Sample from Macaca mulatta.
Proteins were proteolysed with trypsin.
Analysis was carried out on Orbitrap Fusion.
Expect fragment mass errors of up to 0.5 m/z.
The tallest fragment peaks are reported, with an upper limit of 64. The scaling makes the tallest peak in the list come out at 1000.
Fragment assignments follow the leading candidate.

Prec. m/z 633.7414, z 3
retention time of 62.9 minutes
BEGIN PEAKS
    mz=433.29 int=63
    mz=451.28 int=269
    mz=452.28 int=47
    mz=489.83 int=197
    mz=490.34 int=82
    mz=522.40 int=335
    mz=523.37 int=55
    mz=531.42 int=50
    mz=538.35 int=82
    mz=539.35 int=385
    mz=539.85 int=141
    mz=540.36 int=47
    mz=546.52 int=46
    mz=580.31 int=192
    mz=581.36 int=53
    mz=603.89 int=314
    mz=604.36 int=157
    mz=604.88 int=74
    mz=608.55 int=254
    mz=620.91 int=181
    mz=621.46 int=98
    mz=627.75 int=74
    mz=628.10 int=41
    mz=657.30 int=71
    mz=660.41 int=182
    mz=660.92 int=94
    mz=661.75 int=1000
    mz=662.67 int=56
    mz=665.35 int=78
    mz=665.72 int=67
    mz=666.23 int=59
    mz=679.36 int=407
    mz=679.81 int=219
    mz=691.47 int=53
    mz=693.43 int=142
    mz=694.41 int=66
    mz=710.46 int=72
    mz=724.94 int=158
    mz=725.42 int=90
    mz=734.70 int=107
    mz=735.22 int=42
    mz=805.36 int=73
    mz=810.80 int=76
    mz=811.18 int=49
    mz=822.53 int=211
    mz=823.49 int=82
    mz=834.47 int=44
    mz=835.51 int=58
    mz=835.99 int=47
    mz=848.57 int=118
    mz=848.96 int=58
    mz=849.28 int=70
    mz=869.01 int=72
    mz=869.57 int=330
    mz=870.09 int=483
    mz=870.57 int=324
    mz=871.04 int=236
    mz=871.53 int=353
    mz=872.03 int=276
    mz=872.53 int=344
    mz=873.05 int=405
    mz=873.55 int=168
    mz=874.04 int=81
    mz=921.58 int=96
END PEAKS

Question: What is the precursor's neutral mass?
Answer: Multiplying (m/z − 1.00728) by 3 gives a neutral mass of 1898.202 Da.

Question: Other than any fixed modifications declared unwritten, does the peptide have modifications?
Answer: Yes, list a TMTpro tag on the N-terminus, a TMTpro tag on K1 and a TMTpro tag on K8.

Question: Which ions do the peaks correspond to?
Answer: y1 451.28; y1 iso1 452.28; b3^2 489.83; b4^2 539.35; y2 580.31; y2 iso1 581.36; b5^2 603.89; b6^2 660.41; y3 693.43; y3 iso1 694.41; b7^2 724.94; y4 822.53; y4 iso1 823.49; b2-NH3 848.57; y5 921.58

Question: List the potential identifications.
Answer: [TMTpro]-K[TMTpro]QLVEIEK[TMTpro]
Posterior probability: 0.99
Also possible: none